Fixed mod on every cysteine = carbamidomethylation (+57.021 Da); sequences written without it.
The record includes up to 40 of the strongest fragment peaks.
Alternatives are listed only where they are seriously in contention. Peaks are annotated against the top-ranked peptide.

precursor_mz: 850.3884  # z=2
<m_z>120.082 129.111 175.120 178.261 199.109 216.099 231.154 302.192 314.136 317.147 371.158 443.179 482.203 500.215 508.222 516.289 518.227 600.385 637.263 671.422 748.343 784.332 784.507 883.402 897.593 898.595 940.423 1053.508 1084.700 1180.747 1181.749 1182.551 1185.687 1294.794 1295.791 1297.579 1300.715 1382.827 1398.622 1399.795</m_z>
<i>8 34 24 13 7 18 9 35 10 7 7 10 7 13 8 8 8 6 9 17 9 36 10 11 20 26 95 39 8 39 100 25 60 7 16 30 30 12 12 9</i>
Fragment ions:
y1: 175.120
y4: 508.222
y5: 637.263
y6: 784.332
y7: 883.402
y8: 940.423
y9: 1053.508
y10: 1182.551
y11: 1297.579
y12: 1398.622
y13++: 748.343
b5: 518.227
b5-H2O: 500.215
internal PTD: 314.136
internal GPTD: 371.158
internal PTDE: 443.179
imm F: 120.082
Best hit: FGPTDEIGVFEMSDR - near certain, 99%
Chemical formula: C74H110N18O26S | Calculated mass: 1698.7559 Da | Explained intensity: 42% | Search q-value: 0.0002 | Source protein: DNA repair protein RadA (radA, Q2KAA3) | Species: Rhizobium etli | Neutral mass: 1698.762 Da | Residues whose order the peaks leave open: F1-G2, M12-D14

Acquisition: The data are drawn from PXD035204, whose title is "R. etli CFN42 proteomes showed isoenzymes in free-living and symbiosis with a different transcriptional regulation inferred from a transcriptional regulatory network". Sample organism: Rhizobium etli CFN 42. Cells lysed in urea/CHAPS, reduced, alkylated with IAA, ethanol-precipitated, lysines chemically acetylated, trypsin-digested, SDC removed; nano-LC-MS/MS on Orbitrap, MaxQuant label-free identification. Conditions of this sample: strain: CFN42; material: bacteroids from root nodules; setting: symbiosis with Phaseolus vulgaris; time: 18 days post-inoculation. Proteins were cut into peptides with trypsin. These are HCD spectra acquired on LTQ.